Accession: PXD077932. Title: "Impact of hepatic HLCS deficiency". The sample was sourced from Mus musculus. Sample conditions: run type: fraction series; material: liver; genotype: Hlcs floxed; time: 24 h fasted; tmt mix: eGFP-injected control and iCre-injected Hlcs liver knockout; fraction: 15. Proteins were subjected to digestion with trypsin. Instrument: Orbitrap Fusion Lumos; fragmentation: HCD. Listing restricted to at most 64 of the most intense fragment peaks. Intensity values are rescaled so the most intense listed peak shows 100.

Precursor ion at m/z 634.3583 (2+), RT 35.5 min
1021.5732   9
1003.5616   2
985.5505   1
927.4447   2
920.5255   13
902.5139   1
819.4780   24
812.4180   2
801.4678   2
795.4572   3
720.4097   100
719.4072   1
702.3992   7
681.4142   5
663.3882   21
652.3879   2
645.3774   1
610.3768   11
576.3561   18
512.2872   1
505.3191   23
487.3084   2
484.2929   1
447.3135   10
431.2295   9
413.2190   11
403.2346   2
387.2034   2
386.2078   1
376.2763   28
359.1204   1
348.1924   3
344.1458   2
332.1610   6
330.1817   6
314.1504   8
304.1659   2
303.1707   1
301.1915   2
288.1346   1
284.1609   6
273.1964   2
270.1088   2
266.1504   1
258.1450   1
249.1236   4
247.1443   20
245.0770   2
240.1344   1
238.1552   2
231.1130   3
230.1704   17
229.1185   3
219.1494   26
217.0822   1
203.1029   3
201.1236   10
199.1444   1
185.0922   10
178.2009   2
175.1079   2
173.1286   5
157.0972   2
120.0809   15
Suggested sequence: VFTTVGSAEK[TMT6plex]
Conf.: 0.99
Other contenders: none
Elemental formula: C54[13C]4H95N12[15N]O18; Precursor mass error: -0.2 ppm; Precursor neutral mass: 1266.702 Da; Order taken from the database: V1-F2
Marked peaks:
1021.5732   9 y8
1003.5616   2 y8-H2O
985.5505   1 unassigned
927.4447   2 unassigned
920.5255   13 y7
902.5139   1 y7-H2O
819.4780   24 y6
812.4180   2 unassigned
801.4678   2 y6-H2O
795.4572   3 unassigned
720.4097   100 y5
719.4072   1 unassigned
702.3992   7 y5-H2O
681.4142   5 unassigned
663.3882   21 y4
652.3879   2 unassigned
645.3774   1 y4-H2O
610.3768   11 unassigned
576.3561   18 y3
512.2872   1 unassigned
505.3191   23 y2
487.3084   2 y2-H2O
484.2929   1 unassigned
447.3135   10 unassigned
431.2295   9 b4-H2O
413.2190   11 unassigned
403.2346   2 unassigned
387.2034   2 unassigned
386.2078   1 unassigned
376.2763   28 y1
359.1204   1 unassigned
348.1924   3 b3
344.1458   2 unassigned
332.1610   6 unassigned
330.1817   6 b3-H2O
314.1504   8 unassigned
304.1659   2 unassigned
303.1707   1 unassigned
301.1915   2 unassigned
288.1346   1 unassigned
284.1609   6 unassigned
273.1964   2 unassigned
270.1088   2 unassigned
266.1504   1 unassigned
258.1450   1 int TVG
249.1236   4 int FT
247.1443   20 b2
245.0770   2 unassigned
240.1344   1 int TVG-H2O
238.1552   2 unassigned
231.1130   3 int FT-H2O
230.1704   17 cleaved tag
229.1185   3 unassigned
219.1494   26 a2
217.0822   1 unassigned
203.1029   3 int TT
201.1236   10 int TV
199.1444   1 unassigned
185.0922   10 int TT-H2O
178.2009   2 unassigned
175.1079   2 int TT-CO
173.1286   5 int TV-CO
157.0972   2 int VG
120.0809   15 imm F